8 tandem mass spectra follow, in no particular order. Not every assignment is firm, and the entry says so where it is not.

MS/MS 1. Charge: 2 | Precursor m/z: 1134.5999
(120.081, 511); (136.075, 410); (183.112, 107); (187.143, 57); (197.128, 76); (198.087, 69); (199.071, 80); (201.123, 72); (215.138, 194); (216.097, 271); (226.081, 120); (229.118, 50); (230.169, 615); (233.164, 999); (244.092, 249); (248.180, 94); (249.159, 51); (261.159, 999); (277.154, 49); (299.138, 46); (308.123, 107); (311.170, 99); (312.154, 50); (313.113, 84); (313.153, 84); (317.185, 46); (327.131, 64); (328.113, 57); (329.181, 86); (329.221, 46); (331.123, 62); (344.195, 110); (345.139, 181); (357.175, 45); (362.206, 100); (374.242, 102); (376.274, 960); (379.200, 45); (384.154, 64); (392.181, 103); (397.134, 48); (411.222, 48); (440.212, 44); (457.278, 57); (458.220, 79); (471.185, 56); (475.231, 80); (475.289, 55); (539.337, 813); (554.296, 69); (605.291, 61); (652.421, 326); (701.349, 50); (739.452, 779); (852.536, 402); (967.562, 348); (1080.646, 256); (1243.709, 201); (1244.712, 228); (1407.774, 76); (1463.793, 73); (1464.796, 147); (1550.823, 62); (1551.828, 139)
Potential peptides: {"LFLTNESGYYLDISLYK[TMT6plex]": 0.99}
PTMs: a TMT 6/10/11-plex tag on K17; Mass error: -3.3 ppm; Organism: Mus musculus
Matched peaks:
(120.081, 511) Imm-F; (136.075, 410) Imm-Y; (183.112, 107) internal IS-H2O; (187.143, 57) internal LT-CO; (197.128, 76) internal LT-H2O; (198.087, 69) internal TN-H2O; (199.071, 80) ?; (201.123, 72) internal IS; (215.138, 194) internal LT; (216.097, 271) internal TN; (226.081, 120) internal NE-H2O; (229.118, 50) internal LD; (230.169, 615) whole tag; (233.164, 999) a2+; (244.092, 249) internal NE; (248.180, 94) ?; (249.159, 51) internal YL-CO; (261.159, 999) b2+; (277.154, 49) internal YL; (299.138, 46) internal YY-CO; (308.123, 107) internal SGY; (311.170, 99) internal LTN-H2O; (312.154, 50) ?; (313.113, 84) internal NES-H2O; (313.153, 84) ?; (317.185, 46) ?; (327.131, 64) internal YY; (328.113, 57) ?; (329.181, 86) internal LTN; (329.221, 46) ?; (331.123, 62) internal NES; (344.195, 110) internal FLT-H2O; (345.139, 181) internal TNE; (357.175, 45) ?; (362.206, 100) internal FLT; (374.242, 102) b3+; (376.274, 960) y1+; (379.200, 45) ?; (384.154, 64) internal GYY; (392.181, 103) internal YLD; (397.134, 48) ?; (411.222, 48) ?; (440.212, 44) ?; (457.278, 57) b4-H2O+; (458.220, 79) internal LTNE; (471.185, 56) internal SGYY; (475.231, 80) ?; (475.289, 55) b4+; (539.337, 813) y2+; (554.296, 69) ?; (605.291, 61) ?; (652.421, 326) y3+; (701.349, 50) b6-NH3+; (739.452, 779) y4+; (852.536, 402) y5+; (967.562, 348) y6+; (1080.646, 256) y7+; (1243.709, 201) y8+; (1244.712, 228) y8+ 13C; (1407.774, 76) ?; (1463.793, 73) y10+; (1464.796, 147) ?; (1550.823, 62) y11+; (1551.828, 139) ?

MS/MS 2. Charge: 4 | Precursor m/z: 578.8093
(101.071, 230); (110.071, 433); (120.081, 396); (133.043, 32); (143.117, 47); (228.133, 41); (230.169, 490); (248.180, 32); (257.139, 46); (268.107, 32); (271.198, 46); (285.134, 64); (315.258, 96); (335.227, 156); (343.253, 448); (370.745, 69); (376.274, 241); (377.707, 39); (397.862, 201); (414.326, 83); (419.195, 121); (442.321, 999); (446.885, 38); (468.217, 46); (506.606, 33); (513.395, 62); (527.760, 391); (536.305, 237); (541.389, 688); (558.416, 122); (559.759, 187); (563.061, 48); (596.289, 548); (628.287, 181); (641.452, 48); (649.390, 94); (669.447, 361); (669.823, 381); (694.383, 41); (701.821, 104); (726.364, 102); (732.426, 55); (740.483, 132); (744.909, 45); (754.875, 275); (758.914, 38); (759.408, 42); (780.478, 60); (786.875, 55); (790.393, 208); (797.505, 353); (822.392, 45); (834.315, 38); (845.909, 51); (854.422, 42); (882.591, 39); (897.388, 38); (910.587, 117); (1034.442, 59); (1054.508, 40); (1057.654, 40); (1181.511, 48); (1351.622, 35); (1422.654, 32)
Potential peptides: {"[TMT6plex]-LVVQAGLFHGNEM[Oxidation]LC[Carbamidomethyl]K[TMT6plex], carrying a sodium ion in place of a proton (+21.982 Da) at an undetermined site": 0.90}
Matched peaks:
(101.071, 230) Imm-Q; (110.071, 433) Imm-H; (120.081, 396) Imm-F; (133.043, 32) Imm-C(cam); (143.117, 47) ?; (228.133, 41) internal VQ; (230.169, 490) whole tag; (248.180, 32) ?; (257.139, 46) internal FH-CO; (268.107, 32) ?; (271.198, 46) ?; (285.134, 64) internal FH; (315.258, 96) a1+; (335.227, 156) ?; (343.253, 448) b1+; (370.745, 69) ?; (376.274, 241) y1+; (377.707, 39) ?; (397.862, 201) ?; (414.326, 83) a2+; (419.195, 121) y8+++; (442.321, 999) b2+; (446.885, 38) ?; (468.217, 46) y9+++; (506.606, 33) ?; (513.395, 62) a3+; (527.760, 391) y7-CH4SO++; (536.305, 237) y2+; (541.389, 688) b3+; (558.416, 122) ?; (559.759, 187) y7++; (563.061, 48) ?; (596.289, 548) y8-CH4SO++; (628.287, 181) y8++; (641.452, 48) a4+; (649.390, 94) y3+; (669.447, 361) b4+; (669.823, 381) y9-CH4SO++; (694.383, 41) ?; (701.821, 104) y9++; (726.364, 102) ?; (732.426, 55) y4-CH4SO+; (740.483, 132) b5+; (744.909, 45) ?; (754.875, 275) y11-CH4SO++; (758.914, 38) ?; (759.408, 42) ?; (780.478, 60) b6-NH3+; (786.875, 55) y11++; (790.393, 208) y12-CH4SO++; (797.505, 353) b6+; (822.392, 45) y12++; (834.315, 38) ?; (845.909, 51) ?; (854.422, 42) ?; (882.591, 39) a7+; (897.388, 38) ?; (910.587, 117) b7+; (1034.442, 59) ?; (1054.508, 40) y7-CH4SO+; (1057.654, 40) b8+; (1181.511, 48) ?; (1351.622, 35) ?; (1422.654, 32) ?

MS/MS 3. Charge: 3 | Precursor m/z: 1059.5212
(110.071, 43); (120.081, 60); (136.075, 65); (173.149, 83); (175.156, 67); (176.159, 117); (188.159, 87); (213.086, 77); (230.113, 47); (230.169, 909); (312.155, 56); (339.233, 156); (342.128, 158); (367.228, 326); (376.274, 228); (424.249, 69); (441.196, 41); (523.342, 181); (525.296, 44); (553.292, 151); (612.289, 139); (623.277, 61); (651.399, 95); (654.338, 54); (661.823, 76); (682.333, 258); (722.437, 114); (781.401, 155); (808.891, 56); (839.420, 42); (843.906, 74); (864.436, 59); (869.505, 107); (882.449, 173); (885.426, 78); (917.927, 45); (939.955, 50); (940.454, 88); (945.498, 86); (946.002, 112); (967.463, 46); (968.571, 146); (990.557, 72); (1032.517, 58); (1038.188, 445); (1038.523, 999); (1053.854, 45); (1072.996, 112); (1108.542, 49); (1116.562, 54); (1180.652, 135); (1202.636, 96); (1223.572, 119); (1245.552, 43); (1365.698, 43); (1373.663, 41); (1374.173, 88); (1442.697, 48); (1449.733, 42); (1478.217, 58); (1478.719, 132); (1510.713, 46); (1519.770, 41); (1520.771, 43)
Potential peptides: {"[TMT6plex]-HGEEVTPEDVLSAAM[Oxidation]YPDVFAQFK[TMT6plex] and a sodium ion in place of a proton (+21.982 Da), position not fixed by the fragments": 0.90}
Matched peaks:
(110.071, 43) Imm-H; (120.081, 60) Imm-F; (136.075, 65) Imm-Y; (173.149, 83) ?; (175.156, 67) ?; (176.159, 117) ?; (188.159, 87) ?; (213.086, 77) ?; (230.113, 47) internal SAA; (230.169, 909) whole tag; (312.155, 56) internal PDV; (339.233, 156) a1+; (342.128, 158) ?; (367.228, 326) b1+; (376.274, 228) y1+; (424.249, 69) b2+; (441.196, 41) ?; (523.342, 181) y2+; (525.296, 44) a3+; (553.292, 151) b3+; (612.289, 139) ?; (623.277, 61) b9++; (651.399, 95) y3+; (654.338, 54) a4+; (661.823, 76) ?; (682.333, 258) b4+; (722.437, 114) y4+; (781.401, 155) b5+; (808.891, 56) ?; (839.420, 42) ?; (843.906, 74) b14++; (864.436, 59) b6-H2O+; (869.505, 107) y5+; (882.449, 173) b6+; (885.426, 78) ?; (917.927, 45) ?; (939.955, 50) ?; (940.454, 88) ?; (945.498, 86) ?; (946.002, 112) ?; (967.463, 46) ?; (968.571, 146) y6+; (990.557, 72) ?; (1032.517, 58) ?; (1038.188, 445) p-CH4SO+++; (1038.523, 999) p-CH4SO+++ 13C; (1053.854, 45) p-NH3+++; (1072.996, 112) ?; (1108.542, 49) b8+; (1116.562, 54) ?; (1180.652, 135) y8+; (1202.636, 96) ?; (1223.572, 119) ?; (1245.552, 43) b9+; (1365.698, 43) ?; (1373.663, 41) ?; (1374.173, 88) ?; (1442.697, 48) ?; (1449.733, 42) ?; (1478.217, 58) ?; (1478.719, 132) ?; (1510.713, 46) ?; (1519.770, 41) ?; (1520.771, 43) ?

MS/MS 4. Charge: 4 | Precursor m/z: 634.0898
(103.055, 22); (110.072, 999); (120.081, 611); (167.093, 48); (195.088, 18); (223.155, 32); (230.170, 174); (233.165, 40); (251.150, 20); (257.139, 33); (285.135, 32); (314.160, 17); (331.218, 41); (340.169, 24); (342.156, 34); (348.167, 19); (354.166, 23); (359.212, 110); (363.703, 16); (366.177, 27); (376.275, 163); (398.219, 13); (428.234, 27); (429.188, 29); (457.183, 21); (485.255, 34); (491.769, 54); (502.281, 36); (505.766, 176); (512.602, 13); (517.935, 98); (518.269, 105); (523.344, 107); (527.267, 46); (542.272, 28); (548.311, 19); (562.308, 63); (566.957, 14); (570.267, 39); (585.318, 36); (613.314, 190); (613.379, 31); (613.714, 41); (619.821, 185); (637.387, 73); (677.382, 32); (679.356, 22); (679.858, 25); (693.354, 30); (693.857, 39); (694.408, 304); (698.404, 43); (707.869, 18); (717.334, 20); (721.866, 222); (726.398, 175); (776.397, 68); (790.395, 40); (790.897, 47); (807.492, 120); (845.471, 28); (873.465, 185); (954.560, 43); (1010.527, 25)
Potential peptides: {"[TMT6plex]-ES[Dehydrated]GQLFHIDFGHFLGNFK[TMT6plex]": 0.85}
PTMs: a TMT 6/10/11-plex tag on the N-terminus, dehydration on S2 and a TMT 6/10/11-plex tag on K18; Mass error: -0.7 ppm
Matched peaks:
(103.055, 22) ?; (110.072, 999) Imm-H; (120.081, 611) Imm-F; (167.093, 48) internal GH-CO; (195.088, 18) internal GH; (223.155, 32) internal HI-CO; (230.170, 174) whole tag; (233.165, 40) ?; (251.150, 20) internal HI; (257.139, 33) internal FH-CO; (285.135, 32) internal FH; (314.160, 17) ?; (331.218, 41) a1+; (340.169, 24) ?; (342.156, 34) internal FGH; (348.167, 19) ?; (354.166, 23) ?; (359.212, 110) b1+; (363.703, 16) ?; (366.177, 27) internal HID; (376.275, 163) y1+; (398.219, 13) internal LFH; (428.234, 27) b2+; (429.188, 29) ?; (457.183, 21) internal DFGH; (485.255, 34) b3+; (491.769, 54) ?; (502.281, 36) ?; (505.766, 176) b7++; (512.602, 13) ?; (517.935, 98) ?; (518.269, 105) ?; (523.344, 107) y2+; (527.267, 46) b12+++; (542.272, 28) ?; (548.311, 19) ?; (562.308, 63) b8++; (566.957, 14) ?; (570.267, 39) ?; (585.318, 36) a4+; (613.314, 190) b4+; (613.379, 31) ?; (613.714, 41) ?; (619.821, 185) b9++; (637.387, 73) y3+; (677.382, 32) y4-NH3+; (679.356, 22) ?; (679.858, 25) ?; (693.354, 30) b10++; (693.857, 39) b10++ 13C; (694.408, 304) y4+; (698.404, 43) a5+; (707.869, 18) ?; (717.334, 20) ?; (721.866, 222) b11++; (726.398, 175) b5+; (776.397, 68) ?; (790.395, 40) b12++; (790.897, 47) b12++ 13C; (807.492, 120) y5+; (845.471, 28) a6+; (873.465, 185) b6+; (954.560, 43) y6+; (1010.527, 25) b7+

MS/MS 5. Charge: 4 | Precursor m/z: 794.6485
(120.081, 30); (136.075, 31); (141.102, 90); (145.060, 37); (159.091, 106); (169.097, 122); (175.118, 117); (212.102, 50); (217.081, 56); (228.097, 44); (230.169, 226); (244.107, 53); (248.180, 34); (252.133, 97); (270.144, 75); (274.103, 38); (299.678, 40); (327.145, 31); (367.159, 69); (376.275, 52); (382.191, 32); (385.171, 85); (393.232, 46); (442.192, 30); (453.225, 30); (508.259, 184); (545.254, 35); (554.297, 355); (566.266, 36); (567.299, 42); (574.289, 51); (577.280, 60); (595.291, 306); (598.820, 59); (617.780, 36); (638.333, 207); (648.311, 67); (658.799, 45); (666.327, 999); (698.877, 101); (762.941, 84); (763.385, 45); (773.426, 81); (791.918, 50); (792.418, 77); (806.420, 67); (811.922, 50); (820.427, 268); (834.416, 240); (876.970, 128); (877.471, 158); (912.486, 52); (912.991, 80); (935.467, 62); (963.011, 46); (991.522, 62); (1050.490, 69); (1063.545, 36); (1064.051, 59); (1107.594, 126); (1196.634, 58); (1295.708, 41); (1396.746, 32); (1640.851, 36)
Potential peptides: {"[TMT6plex]-YDSAPATDGSGTALGWTVAW[Oxidation]K[TMT6plex]NNYR": 0.75}
Matched peaks:
(120.081, 30) ?; (136.075, 31) Imm-Y; (141.102, 90) internal AP-CO; (145.060, 37) internal GS; (159.091, 106) Imm-W; (169.097, 122) internal AP; (175.118, 117) y1+; (212.102, 50) ?; (217.081, 56) internal TD; (228.097, 44) ?; (230.169, 226) whole tag; (244.107, 53) internal GW; (248.180, 34) ?; (252.133, 97) internal PAT-H2O; (270.144, 75) internal PAT; (274.103, 38) internal DSA; (299.678, 40) ?; (327.145, 31) ?; (367.159, 69) ?; (376.275, 52) ?; (382.191, 32) ?; (385.171, 85) internal PATD; (393.232, 46) b1+; (442.192, 30) internal PATDG; (453.225, 30) ?; (508.259, 184) b2+; (545.254, 35) ?; (554.297, 355) ?; (566.266, 36) y4+; (567.299, 42) a3+; (574.289, 51) ?; (577.280, 60) b3-H2O+; (595.291, 306) b3+; (598.820, 59) y7++; (617.780, 36) ?; (638.333, 207) a4+; (648.311, 67) b4-H2O+; (658.799, 45) ?; (666.327, 999) b4+; (698.877, 101) y9++; (762.941, 84) ?; (763.385, 45) b5+; (773.426, 81) ?; (791.918, 50) y10++; (792.418, 77) y10++ 13C; (806.420, 67) a6+; (811.922, 50) ?; (820.427, 268) y11++; (834.416, 240) b6+; (876.970, 128) y12++; (877.471, 158) y12++ 13C; (912.486, 52) y13++; (912.991, 80) y13++ 13C; (935.467, 62) b7+; (963.011, 46) y14++; (991.522, 62) y15++; (1050.490, 69) b8+; (1063.545, 36) y17++; (1064.051, 59) y17++ 13C; (1107.594, 126) ?; (1196.634, 58) y7+; (1295.708, 41) y8+; (1396.746, 32) y9+; (1640.851, 36) ?

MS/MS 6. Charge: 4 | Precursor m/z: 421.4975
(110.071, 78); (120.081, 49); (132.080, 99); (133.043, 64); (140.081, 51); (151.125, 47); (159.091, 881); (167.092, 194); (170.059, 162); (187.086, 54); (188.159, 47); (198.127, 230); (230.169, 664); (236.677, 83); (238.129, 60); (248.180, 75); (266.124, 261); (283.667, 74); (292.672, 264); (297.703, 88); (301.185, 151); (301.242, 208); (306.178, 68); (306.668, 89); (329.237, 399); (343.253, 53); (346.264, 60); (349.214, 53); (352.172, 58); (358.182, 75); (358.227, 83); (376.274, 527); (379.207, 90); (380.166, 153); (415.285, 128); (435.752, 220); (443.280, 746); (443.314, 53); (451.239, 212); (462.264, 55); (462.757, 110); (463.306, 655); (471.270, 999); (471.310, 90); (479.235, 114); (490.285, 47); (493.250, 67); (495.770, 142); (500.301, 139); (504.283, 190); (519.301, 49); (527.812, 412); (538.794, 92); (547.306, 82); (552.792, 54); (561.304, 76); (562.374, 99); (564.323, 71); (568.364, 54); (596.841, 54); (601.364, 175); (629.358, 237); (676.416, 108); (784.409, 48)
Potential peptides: {"[TMT6plex]-VNWLAH[Carbamidomethyl]NVSK[TMT6plex]": 0.90}
PTMs: a TMT 6/10/11-plex tag on the N-terminus, carbamidomethylation on H6 and a TMT 6/10/11-plex tag on K10; Mass error: -3.6 ppm
Matched peaks:
(110.071, 78) Imm-H; (120.081, 49) ?; (132.080, 99) ?; (133.043, 64) ?; (140.081, 51) ?; (151.125, 47) ?; (159.091, 881) Imm-W; (167.092, 194) ?; (170.059, 162) ?; (187.086, 54) ?; (188.159, 47) ?; (198.127, 230) ?; (230.169, 664) whole tag; (236.677, 83) ?; (238.129, 60) internal AH[Carbamidomethyl]-CO; (248.180, 75) ?; (266.124, 261) internal AH[Carbamidomethyl]; (283.667, 74) ?; (292.672, 264) ?; (297.703, 88) ?; (301.185, 151) ?; (301.242, 208) a1+; (306.178, 68) ?; (306.668, 89) ?; (329.237, 399) b1+; (343.253, 53) ?; (346.264, 60) ?; (349.214, 53) ?; (352.172, 58) ?; (358.182, 75) ?; (358.227, 83) ?; (376.274, 527) y1+; (379.207, 90) internal LAH[Carbamidomethyl]; (380.166, 153) internal AH[Carbamidomethyl]N; (415.285, 128) a2+; (435.752, 220) y5++; (443.280, 746) b2+; (443.314, 53) ?; (451.239, 212) ?; (462.264, 55) y6-H2O++; (462.757, 110) y6-NH3++; (463.306, 655) y2+; (471.270, 999) y6++; (471.310, 90) ?; (479.235, 114) internal AH[Carbamidomethyl]NV; (490.285, 47) ?; (493.250, 67) internal LAH[Carbamidomethyl]N; (495.770, 142) b6-NH3++; (500.301, 139) ?; (504.283, 190) b6++; (519.301, 49) y7-NH3++; (527.812, 412) y7++; (538.794, 92) ?; (547.306, 82) ?; (552.792, 54) b7-NH3++; (561.304, 76) b7++; (562.374, 99) y3+; (564.323, 71) ?; (568.364, 54) ?; (596.841, 54) ?; (601.364, 175) a3+; (629.358, 237) b3+; (676.416, 108) y4+; (784.409, 48) ?

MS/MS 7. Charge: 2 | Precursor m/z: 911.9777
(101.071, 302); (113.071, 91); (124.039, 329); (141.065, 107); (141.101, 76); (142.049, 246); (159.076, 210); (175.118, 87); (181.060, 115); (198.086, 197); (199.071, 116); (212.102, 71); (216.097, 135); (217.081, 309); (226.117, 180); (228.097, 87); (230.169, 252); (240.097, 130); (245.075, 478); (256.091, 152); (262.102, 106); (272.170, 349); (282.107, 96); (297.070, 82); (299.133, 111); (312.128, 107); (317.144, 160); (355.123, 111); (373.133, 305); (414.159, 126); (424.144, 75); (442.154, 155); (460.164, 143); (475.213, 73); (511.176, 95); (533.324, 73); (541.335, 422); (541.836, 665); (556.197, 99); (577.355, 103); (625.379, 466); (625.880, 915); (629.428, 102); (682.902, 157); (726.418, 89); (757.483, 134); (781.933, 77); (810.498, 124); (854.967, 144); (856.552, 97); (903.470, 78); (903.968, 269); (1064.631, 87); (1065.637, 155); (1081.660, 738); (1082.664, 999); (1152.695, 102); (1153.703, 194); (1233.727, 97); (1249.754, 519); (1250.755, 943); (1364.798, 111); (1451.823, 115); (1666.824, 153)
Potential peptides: {"DEQSNPAPQVQK[TMT6plex]PR": 0.99}
PTMs: a TMT 6/10/11-plex tag on K12; Mass error: -7.0 ppm
Matched peaks:
(101.071, 302) Imm-Q; (113.071, 91) ?; (124.039, 329) ?; (141.065, 107) ?; (141.101, 76) ?; (142.049, 246) ?; (159.076, 210) ?; (175.118, 87) y1+; (181.060, 115) ?; (198.086, 197) ?; (199.071, 116) ?; (212.102, 71) ?; (216.097, 135) ?; (217.081, 309) a2+; (226.117, 180) ?; (228.097, 87) ?; (230.169, 252) whole tag; (240.097, 130) ?; (245.075, 478) b2+; (256.091, 152) ?; (262.102, 106) ?; (272.170, 349) y2+; (282.107, 96) ?; (297.070, 82) ?; (299.133, 111) internal SNP; (312.128, 107) ?; (317.144, 160) ?; (355.123, 111) b3-H2O+; (373.133, 305) b3+; (414.159, 126) ?; (424.144, 75) ?; (442.154, 155) b4-H2O+; (460.164, 143) b4+; (475.213, 73) ?; (511.176, 95) ?; (533.324, 73) ?; (541.335, 422) y7++; (541.836, 665) ?; (556.197, 99) b5-H2O+; (577.355, 103) ?; (625.379, 466) y9++; (625.880, 915) ?; (629.428, 102) y3+; (682.902, 157) ?; (726.418, 89) ?; (757.483, 134) y4+; (781.933, 77) ?; (810.498, 124) internal PQVQK[TMT6plex]; (854.967, 144) ?; (856.552, 97) y5+; (903.470, 78) p-NH3++; (903.968, 269) ?; (1064.631, 87) y7-NH3+; (1065.637, 155) ?; (1081.660, 738) y7+; (1082.664, 999) ?; (1152.695, 102) y8+; (1153.703, 194) ?; (1233.727, 97) ?; (1249.754, 519) y9+; (1250.755, 943) ?; (1364.798, 111) ?; (1451.823, 115) ?; (1666.824, 153) ?

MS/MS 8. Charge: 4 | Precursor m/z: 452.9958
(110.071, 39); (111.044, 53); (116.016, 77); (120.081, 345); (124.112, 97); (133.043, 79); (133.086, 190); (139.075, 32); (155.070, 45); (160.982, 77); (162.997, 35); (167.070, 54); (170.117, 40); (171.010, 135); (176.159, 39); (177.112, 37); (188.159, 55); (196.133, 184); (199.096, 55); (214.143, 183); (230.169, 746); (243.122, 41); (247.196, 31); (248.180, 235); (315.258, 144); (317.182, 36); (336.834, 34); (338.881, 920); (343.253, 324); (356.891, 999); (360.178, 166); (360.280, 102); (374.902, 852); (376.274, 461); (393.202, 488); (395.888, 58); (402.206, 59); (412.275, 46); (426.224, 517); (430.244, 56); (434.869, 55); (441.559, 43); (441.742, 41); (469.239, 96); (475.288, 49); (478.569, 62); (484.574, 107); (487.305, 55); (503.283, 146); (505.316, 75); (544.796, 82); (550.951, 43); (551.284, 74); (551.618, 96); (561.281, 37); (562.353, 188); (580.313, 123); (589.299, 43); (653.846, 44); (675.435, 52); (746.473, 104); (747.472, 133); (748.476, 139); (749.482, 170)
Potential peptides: not identified

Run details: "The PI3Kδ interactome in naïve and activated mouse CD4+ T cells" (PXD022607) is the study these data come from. Sample organism: Mus musculus. Recorded for this sample: material: CD4+ T cell blasts; extract: streptavidin affinity purification; mixed: p110δ-AviTag vs control pull-down, unstimulated vs TCR-stimulated. Proteins were proteolysed with trypsin. The measurements used Q Exactive Plus as the mass spectrometer and HCD for fragmentation.